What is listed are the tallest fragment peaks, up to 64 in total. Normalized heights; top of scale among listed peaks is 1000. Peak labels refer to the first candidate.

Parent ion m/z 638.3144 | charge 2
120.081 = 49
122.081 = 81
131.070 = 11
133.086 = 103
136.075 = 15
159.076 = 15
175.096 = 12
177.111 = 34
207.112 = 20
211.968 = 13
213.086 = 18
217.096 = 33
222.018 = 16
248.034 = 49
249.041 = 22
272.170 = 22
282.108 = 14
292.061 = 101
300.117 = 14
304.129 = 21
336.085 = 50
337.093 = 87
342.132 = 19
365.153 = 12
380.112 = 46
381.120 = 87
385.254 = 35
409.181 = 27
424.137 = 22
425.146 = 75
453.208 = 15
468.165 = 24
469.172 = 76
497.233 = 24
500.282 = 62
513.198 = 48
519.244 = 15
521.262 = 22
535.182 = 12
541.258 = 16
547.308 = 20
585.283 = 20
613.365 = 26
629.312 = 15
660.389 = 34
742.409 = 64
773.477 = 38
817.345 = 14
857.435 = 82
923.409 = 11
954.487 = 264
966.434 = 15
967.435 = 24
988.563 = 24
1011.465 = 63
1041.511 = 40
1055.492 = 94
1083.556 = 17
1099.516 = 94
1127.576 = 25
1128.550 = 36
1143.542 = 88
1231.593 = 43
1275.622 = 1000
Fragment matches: y2+ = 272.170, y3+ = 385.254, y4+ = 500.282, y5+ = 613.365, y6+ = 742.409, y7+ = 857.435, y8+ = 954.487, y9+ = 1041.511, y9++ = 521.262, y10+ = 1128.550, b2-H2O+ = 217.096, b3-H2O+ = 304.129, a2+ = 207.112, p-H2O++ = 629.312, p+ = 1275.622, SPD-H2O internal = 282.108, SPD internal = 300.117, imm F = 120.081
ID: FSSPDEIDLPR (secure)
Mods: none; Theoretical neutral mass: 1274.6143 Da; Explained intensity: 51%; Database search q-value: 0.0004; From protein: Transport and Golgi organization protein 1 homolog (MIA3, Q5JRA6); Protein positions: 632-642; Organism: Homo sapiens; Measured neutral mass: 1274.614 Da

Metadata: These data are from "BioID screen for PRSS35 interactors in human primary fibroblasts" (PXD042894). Sample source (organism): Homo sapiens. Experimental condition: strain: primary fibroblasts; material: cells; genotype: doxycycline-inducible PRSS35-BirA-HA; treatment: doxycycline + biotin; dose: 20 ng/ml doxycycline, 50 uM biotin; time: 16 h pre-treatment then 24 h with biotin; extract: streptavidin pull-down of biotinylated proteins. The enzyme used for digestion was trypsin. Measured on Q Exactive HF.